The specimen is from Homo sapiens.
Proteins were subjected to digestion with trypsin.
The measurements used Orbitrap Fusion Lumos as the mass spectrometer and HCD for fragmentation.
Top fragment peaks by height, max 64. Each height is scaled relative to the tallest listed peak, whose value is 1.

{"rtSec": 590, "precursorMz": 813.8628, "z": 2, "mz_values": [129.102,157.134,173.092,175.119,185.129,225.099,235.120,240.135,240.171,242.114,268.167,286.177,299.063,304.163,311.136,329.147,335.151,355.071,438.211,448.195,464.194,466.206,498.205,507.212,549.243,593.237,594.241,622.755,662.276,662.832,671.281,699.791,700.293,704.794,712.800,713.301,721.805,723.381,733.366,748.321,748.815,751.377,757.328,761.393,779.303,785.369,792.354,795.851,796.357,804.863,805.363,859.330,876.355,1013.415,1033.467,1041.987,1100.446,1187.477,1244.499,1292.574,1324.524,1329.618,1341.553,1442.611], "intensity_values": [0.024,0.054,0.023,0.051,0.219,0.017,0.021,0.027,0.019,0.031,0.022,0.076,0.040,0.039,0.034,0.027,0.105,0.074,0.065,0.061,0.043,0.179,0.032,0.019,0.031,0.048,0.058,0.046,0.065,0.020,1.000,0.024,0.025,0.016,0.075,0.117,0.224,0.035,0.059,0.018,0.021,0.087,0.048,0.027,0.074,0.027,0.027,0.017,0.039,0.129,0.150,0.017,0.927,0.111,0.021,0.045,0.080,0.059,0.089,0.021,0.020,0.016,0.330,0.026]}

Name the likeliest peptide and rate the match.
{"LATPGSSHPGEEEC(+57.02)R": "99%"}

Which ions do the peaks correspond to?
157.134 → a2
173.092 → int. AT
175.119 → y1
185.129 → b2
225.099 → int. SH
235.120 → int. HP
242.114 → int. PGS
268.167 → b3-H2O
286.177 → b3
329.147 → int. PGSS
335.151 → y2
464.194 → y3
466.206 → int. PGSSH
498.205 → y8-H2O++
507.212 → y8++
593.237 → y4
594.241 → y10++
622.755 → y11++
662.276 → y12-H2O++
671.281 → y12++
712.800 → y13-H2O++
713.301 → y13-H2O++ M+1
721.805 → y13++
723.381 → a8
733.366 → b8-H2O
748.321 → y14-H2O++
748.815 → y14-NH3++
751.377 → b8
757.328 → y14++
779.303 → y6
804.863 → prec-H2O++
805.363 → prec-H2O++ M+1
859.330 → y7-NH3
876.355 → y7
1013.415 → y8
1100.446 → y9
1187.477 → y10
1244.499 → y11
1292.574 → b13
1324.524 → y12-NH3
1341.553 → y12
1442.611 → y13

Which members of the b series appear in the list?
b2, b3, b8 and b13.

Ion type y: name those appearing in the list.
y1, y2, y3, y4, y6, y7, y8, y9, y10, y11, y12, y13 and y14.